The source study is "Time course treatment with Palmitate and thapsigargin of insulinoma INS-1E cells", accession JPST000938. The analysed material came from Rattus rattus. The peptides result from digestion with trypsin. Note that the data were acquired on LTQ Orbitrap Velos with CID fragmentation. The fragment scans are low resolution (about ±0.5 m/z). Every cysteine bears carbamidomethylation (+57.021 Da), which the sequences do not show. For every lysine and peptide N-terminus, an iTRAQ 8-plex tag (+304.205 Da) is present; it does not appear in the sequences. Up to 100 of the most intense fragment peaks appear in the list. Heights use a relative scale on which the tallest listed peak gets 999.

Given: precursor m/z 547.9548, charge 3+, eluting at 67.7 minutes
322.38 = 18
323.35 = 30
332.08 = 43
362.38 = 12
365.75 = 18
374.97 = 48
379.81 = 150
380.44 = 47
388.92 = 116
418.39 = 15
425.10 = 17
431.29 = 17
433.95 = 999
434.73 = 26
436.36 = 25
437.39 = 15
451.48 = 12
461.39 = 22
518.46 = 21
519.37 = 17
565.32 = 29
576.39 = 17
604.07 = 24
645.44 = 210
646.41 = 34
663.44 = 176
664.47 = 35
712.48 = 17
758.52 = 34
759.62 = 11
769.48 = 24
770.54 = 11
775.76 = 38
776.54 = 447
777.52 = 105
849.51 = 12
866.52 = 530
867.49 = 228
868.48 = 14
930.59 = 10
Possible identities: {"GVDSIPGFEFNR": "99%"}
Molecular formula: C67[13C]7H112N19[15N]O22 | Calculated mass: 1640.8465 Da | Backbone bonds with an ion: 7 of 11 | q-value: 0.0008 | Measured neutral mass: 1640.843 Da
Annotated peaks: b5++ (388.92); y7++ (433.95); y3 (436.36); b2 (461.39); y4 (565.32); b9++ (604.07); b4-H2O (645.44); b4-H2O M+1 (646.41); b4 (663.44); b4 M+1 (664.47); b5-H2O (758.52); b5-H2O M+1 (759.62); y6 (769.48); y6 M+1 (770.54); b5 (776.54); b5 M+1 (777.52); y7 (866.52); y7 M+1 (867.49); b7 (930.59)